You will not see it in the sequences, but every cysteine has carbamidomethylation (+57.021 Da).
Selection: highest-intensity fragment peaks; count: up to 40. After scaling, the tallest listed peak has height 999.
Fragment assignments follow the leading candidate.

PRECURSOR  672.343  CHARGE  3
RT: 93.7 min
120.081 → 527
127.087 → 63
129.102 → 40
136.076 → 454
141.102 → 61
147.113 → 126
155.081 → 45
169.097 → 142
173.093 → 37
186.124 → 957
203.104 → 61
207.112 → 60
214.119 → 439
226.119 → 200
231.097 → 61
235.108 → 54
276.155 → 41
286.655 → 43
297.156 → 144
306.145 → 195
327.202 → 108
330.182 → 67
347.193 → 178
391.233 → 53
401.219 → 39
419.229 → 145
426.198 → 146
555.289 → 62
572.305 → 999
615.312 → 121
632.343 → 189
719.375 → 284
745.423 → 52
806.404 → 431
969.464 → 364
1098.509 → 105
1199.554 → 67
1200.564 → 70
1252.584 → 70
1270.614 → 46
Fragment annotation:
  120.081 Imm-F
  129.102 y1-H2O
  136.076 Imm-Y
  147.113 y1
  155.081 int. AT-H2O
  173.093 int. AT
  186.124 a2
  203.104 int. TE-CO
  207.112 int. SF-CO
  214.119 b2
  226.119 int. PQ
  231.097 int. TE
  235.108 int. SF
  276.155 y2
  286.655 y5^2+
  297.156 int. PQA
  306.145 int. SFA
  327.202 b3
  347.193 y3
  419.229 int. LSFA
  426.198 int. PQAE
  572.305 y5
  615.312 b6-NH3
  632.343 b6
  719.375 y6
  745.423 b7
  806.404 y7
  969.464 y8
  1098.509 y9
  1199.554 y10
  1200.564 y10 iso1
  1252.584 y11-H2O
Top hit: NVLSFAIATEYSFPQAEK
Posterior probability: 99%
Molecular formula: C93H139N21O29
Bonds covered: 13 of 17
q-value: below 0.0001
Source protein: 60S acidic ribosomal protein P0 (LOC101258269, A0A3Q7H439)
Protein's organism: Solanum lycopersicum
Measured neutral mass: 2014.007 Da

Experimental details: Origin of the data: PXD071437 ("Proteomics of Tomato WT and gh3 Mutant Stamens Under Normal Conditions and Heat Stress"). Taxon: Solanum lycopersicum. Conditions of this sample: strain: Micro-Tom; material: stamens from 10 mm floral buds. Proteins were subjected to digestion with trypsin. Data acquired on Q Exactive.